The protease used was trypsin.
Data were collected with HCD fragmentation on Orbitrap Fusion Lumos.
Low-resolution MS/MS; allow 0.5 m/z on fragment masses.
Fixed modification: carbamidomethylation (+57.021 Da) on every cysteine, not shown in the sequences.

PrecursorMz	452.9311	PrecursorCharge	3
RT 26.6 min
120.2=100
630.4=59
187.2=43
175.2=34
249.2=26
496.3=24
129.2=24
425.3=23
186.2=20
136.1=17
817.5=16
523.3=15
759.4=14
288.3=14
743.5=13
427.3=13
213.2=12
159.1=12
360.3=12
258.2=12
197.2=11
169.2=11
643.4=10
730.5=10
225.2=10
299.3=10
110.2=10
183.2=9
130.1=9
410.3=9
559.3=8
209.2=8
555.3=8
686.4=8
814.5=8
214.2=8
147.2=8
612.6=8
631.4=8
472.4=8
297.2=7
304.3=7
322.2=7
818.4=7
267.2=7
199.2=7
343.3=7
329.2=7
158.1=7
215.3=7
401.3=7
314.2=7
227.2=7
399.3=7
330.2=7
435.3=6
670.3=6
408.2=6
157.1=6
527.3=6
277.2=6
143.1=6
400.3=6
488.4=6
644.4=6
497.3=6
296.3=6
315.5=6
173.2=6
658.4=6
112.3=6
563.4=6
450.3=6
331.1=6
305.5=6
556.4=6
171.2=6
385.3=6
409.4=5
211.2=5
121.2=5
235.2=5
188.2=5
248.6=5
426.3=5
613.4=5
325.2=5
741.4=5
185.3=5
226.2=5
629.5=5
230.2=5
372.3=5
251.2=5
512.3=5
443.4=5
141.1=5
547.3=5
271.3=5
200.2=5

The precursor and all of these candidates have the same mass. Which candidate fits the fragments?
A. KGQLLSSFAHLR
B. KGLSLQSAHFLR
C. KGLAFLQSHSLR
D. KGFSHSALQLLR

Answer: A

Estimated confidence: 0.99
What each peak is: 120.2 -> F immonium, 175.2 -> y1, 496.3 -> y4, 425.3 -> y3, 186.2 -> b2, 817.5 -> y7, 523.3 -> b5-NH3, 288.3 -> y2, 427.3 -> b4, 213.2 -> y3++, 169.2 -> b2-NH3, 643.4 -> y5, 730.5 -> y6, 110.2 -> H immonium, 410.3 -> b4-NH3 or y11+++, 297.2 -> b3-NH3, 818.4 -> y7 iso1, 497.3 -> y4 iso1, 296.3 -> b3-H2O, 426.3 -> y3 iso1